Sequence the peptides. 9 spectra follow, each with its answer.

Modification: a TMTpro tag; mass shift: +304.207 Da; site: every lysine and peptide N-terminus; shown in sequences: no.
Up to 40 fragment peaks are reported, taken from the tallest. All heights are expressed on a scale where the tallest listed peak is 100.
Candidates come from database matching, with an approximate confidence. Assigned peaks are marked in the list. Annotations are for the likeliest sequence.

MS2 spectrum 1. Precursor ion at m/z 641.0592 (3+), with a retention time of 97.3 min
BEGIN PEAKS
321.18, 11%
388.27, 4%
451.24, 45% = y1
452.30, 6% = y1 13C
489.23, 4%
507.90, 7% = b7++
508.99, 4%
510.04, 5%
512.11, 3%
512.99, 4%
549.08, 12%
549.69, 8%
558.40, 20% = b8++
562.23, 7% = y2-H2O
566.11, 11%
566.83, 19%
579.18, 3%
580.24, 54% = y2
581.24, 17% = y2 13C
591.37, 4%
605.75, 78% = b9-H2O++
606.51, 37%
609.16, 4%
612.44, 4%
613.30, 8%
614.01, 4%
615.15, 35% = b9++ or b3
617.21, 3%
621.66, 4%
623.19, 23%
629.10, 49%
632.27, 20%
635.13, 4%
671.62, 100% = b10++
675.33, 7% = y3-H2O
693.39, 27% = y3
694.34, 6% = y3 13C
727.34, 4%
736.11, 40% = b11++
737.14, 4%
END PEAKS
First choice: VNPNTALTLLEK 90%

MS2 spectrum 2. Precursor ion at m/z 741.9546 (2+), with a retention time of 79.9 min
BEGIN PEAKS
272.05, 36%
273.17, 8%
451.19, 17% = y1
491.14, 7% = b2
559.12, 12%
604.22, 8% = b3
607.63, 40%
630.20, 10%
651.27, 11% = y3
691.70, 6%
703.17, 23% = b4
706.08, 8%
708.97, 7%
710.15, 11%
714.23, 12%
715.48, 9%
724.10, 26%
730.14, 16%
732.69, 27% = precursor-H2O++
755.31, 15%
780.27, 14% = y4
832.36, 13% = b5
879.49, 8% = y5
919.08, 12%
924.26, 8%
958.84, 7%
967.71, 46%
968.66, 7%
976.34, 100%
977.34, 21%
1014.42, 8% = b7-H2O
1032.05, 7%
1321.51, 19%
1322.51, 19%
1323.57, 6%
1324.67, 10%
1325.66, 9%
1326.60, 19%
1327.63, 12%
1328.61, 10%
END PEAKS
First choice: GELVESLK 99%

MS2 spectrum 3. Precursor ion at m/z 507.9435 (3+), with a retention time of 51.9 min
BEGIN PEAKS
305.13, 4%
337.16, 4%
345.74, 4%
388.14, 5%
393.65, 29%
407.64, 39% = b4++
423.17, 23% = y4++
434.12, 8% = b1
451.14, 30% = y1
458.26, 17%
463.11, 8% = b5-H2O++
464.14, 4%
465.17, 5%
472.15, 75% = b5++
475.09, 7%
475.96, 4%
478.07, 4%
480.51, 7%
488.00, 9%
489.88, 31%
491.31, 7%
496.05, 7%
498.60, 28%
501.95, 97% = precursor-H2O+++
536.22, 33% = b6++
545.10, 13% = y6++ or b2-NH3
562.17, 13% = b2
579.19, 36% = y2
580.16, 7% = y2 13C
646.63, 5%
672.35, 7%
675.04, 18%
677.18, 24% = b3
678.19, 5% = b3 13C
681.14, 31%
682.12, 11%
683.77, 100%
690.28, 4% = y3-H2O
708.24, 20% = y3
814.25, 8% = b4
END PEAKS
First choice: EQDHEQK 99%

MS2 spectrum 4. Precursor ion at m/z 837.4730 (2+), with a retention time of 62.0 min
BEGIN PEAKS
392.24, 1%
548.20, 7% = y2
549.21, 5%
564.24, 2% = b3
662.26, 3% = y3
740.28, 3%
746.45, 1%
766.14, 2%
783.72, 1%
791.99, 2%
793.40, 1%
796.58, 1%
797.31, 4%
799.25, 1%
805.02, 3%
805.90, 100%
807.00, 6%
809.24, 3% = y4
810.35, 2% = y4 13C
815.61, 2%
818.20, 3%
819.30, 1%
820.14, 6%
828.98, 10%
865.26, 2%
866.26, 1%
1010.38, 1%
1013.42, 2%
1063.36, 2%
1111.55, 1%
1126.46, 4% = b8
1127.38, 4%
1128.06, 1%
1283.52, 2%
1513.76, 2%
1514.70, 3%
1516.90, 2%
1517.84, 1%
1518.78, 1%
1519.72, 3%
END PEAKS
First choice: SATTTVM[+15.9949]NPK 90%

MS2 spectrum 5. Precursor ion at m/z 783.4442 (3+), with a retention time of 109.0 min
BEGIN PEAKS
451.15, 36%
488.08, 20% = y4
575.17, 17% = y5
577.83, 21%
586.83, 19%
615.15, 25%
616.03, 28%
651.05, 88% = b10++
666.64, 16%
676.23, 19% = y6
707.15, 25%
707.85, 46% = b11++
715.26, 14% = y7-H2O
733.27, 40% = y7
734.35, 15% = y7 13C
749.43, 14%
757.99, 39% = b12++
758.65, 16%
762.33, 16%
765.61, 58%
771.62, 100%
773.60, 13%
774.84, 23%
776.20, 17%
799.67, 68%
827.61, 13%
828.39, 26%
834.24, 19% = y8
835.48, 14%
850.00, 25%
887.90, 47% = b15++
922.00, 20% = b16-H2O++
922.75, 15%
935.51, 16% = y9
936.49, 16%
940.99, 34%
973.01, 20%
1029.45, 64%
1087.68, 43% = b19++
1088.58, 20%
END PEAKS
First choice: LPTPMQSLGAITTGTSTIVR 90%

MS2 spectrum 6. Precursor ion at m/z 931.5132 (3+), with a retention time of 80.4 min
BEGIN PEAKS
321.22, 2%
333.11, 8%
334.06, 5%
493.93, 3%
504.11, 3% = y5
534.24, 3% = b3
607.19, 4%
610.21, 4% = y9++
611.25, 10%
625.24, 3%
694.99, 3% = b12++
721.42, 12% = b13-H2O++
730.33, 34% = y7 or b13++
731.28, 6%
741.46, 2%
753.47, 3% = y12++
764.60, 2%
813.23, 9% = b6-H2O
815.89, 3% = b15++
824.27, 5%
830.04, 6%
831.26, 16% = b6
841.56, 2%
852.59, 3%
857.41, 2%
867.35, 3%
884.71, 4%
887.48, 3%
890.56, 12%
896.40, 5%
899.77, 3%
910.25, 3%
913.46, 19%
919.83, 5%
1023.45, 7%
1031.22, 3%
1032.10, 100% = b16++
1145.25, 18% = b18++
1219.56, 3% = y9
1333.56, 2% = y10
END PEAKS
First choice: ASAPLSQSGLATANGKPEPTSIS 90%

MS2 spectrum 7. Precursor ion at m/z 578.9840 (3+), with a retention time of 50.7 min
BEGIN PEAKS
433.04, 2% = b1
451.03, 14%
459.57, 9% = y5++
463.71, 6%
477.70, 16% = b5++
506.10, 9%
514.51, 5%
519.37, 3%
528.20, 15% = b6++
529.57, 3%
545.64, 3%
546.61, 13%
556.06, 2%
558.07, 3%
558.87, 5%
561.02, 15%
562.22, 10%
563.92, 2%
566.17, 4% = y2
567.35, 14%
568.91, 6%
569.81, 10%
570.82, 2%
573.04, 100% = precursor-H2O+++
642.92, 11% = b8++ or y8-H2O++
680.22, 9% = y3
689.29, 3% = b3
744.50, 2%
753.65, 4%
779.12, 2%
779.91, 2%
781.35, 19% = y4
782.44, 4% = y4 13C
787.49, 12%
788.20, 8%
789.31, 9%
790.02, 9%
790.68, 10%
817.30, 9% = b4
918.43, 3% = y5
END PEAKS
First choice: QQQQHTNDK 99%

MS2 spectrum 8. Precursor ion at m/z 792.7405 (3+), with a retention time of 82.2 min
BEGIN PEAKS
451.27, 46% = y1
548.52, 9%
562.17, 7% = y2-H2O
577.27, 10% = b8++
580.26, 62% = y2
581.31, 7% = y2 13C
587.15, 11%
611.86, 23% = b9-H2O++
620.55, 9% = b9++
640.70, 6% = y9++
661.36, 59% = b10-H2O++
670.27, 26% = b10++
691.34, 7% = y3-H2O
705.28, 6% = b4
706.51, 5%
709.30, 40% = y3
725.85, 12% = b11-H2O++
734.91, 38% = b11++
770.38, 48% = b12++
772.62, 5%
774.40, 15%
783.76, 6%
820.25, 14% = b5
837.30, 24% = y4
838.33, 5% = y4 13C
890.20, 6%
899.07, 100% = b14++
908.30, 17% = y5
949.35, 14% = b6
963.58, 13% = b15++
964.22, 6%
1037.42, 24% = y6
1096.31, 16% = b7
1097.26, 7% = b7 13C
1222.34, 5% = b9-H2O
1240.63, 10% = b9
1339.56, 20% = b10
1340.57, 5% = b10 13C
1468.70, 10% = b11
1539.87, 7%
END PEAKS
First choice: VSDVDEFGSVEAQEEK 99%

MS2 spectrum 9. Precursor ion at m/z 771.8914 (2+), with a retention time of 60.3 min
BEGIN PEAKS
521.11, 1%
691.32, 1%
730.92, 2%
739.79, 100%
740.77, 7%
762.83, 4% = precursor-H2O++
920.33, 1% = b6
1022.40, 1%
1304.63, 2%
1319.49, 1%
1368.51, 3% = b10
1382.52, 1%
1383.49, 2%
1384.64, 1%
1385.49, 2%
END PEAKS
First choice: SEGLTQSM[+15.9949]VDR 90%

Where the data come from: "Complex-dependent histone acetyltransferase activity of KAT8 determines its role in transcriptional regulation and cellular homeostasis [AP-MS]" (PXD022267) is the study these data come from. The sample is from Homo sapiens. Anti-FLAG M2 immunoprecipitation from THP-1 lysates, on-bead LysC/trypsin digestion, TMTpro 16-plex labelling, high-pH reversed-phase fractionation into superfractions; nanoAcquity UPLC, 50 cm EasySpray column, Orbitrap Fusion Lumos SPS-MS3. Experimental condition: strain: THP-1; material: cells, anti-FLAG immunoprecipitate; treatment: anti-FLAG pull-down; mixed bait: parental, FLAG-KANSL2, FLAG-KANSL3, FLAG-KAT8. The protease here was trypsin. Recorded with CID fragmentation (instrument: Orbitrap Fusion Lumos). MS2 resolution: low (0.5 m/z tolerance).